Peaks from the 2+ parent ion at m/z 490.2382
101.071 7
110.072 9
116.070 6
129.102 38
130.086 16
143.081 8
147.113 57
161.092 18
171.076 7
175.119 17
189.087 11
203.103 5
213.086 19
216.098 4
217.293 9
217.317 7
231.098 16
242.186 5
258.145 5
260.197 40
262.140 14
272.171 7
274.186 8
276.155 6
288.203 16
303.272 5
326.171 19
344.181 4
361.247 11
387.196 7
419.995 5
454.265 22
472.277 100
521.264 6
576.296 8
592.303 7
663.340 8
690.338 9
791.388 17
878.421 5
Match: TSTNSQVDK, 99%
Chemical formula: C38H66N12O18; Precursor error: +0.0 ppm; Intensity explained: 37%; Bond coverage: 6 of 8; From protein: Serine incorporator 3 (SERINC3, Q13530); Protein's organism: Homo sapiens; Measured neutral mass: 978.462 Da; Stretches of unproven order: S5-V7
Peaks accounted for: 101.071 [imm Q], 129.102 [y1-H2O], 130.086 [y1-NH3], 147.113 [y1], 161.092 [a2], 171.076 [b2-H2O], 189.087 [b2], 262.140 [y2], 344.181 [y3-NH3], 387.196 [y7-H2O 2+], 576.296 [y5], 690.338 [y6], 791.388 [y7], 878.421 [y8]

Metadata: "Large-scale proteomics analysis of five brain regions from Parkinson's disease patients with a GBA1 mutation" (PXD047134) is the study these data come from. The sample was sourced from Homo sapiens. Tissue lysed in 5% SDS, S-Trap digestion with trypsin, nanoUPLC C18 (T3 HSS) 150 min gradient, Q Exactive HFX, data-dependent acquisition Top20. Sample details: material: brain tissue; clinical group: idiopathic Parkinson's disease. The proteins were cleaved with trypsin. Ions fragmented via HCD.